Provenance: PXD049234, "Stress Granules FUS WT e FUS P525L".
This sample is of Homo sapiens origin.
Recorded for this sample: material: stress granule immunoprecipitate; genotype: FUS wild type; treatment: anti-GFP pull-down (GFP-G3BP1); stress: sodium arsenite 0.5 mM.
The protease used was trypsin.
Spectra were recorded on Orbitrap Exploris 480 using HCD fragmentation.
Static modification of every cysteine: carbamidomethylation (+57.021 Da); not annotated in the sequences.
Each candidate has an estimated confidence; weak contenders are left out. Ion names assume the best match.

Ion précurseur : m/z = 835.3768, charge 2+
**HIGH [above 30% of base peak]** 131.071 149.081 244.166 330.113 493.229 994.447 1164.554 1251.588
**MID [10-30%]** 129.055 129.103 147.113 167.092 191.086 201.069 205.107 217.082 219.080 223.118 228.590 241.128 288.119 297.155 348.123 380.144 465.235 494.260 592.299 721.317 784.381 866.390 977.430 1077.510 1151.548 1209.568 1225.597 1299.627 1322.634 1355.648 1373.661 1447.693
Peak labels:
* 147.11 = y1 +K
* 244.17 = y2 +P
* 494.26 = y4 +SY
* 866.39 = y7 +QED
* 994.45 = y8 +Q
* 1164.55 = y10 +GI
* 1251.59 = y11 +S
* 1322.63 = y12 +A
* 219.08 = b2 +MS
* 348.12 = b3 +E
* 129.10 = y1-18
* 977.43 = y8-17
* 201.07 = b2-18
* 330.11 = b3-18
* 191.09 = a2
* 217.08 = int(SE)
* 288.12 = int(SEA)
Hits:
#1 MSEASGIQQEDSYPK (90%)
Monoisotopic mass: 1668.7301 Da; Bonds covered: 9 of 14; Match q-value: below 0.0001; Measured neutral mass: 1668.739 Da; Residues the ladder does not order: M1-S2, G6-I7, Q9-D11, S12-Y13